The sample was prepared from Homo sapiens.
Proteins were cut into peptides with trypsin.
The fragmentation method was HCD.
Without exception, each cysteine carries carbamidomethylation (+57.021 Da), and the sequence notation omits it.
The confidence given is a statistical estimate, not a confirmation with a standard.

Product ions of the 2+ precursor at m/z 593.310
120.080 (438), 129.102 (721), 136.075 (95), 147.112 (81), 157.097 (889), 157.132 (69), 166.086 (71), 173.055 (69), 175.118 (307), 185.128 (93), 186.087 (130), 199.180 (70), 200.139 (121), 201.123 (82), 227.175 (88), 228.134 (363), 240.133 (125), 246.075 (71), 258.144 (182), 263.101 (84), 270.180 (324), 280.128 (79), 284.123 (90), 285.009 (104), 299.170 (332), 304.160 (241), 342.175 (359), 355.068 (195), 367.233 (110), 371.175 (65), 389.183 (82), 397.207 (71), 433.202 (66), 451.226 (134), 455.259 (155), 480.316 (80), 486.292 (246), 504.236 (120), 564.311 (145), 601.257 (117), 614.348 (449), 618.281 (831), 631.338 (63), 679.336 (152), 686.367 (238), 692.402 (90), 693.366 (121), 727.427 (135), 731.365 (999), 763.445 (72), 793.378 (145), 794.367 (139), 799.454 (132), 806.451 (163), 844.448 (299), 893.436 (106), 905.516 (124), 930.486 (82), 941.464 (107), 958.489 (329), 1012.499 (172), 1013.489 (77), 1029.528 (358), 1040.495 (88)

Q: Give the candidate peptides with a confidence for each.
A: [Carbamyl]-LANLINAEER, probability 99%

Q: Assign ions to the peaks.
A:
- a1, 129.102
- b1, 157.097
- y1, 175.118
- int(AN), 186.087
- int(LI-CO), 199.180
- a2, 200.139
- int(LI), 227.175
- b2, 228.134
- int(ANL), 299.170
- y2, 304.160
- b3, 342.175
- y3, 433.202
- b4, 455.259
- y4, 504.236
- y5-NH3, 601.257
- y5, 618.281
- y6, 731.365
- y7, 844.448
- y8-NH3, 941.464
- y8, 958.489
- y9-NH3, 1012.499
- y9, 1029.528

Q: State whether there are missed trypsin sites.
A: Zero.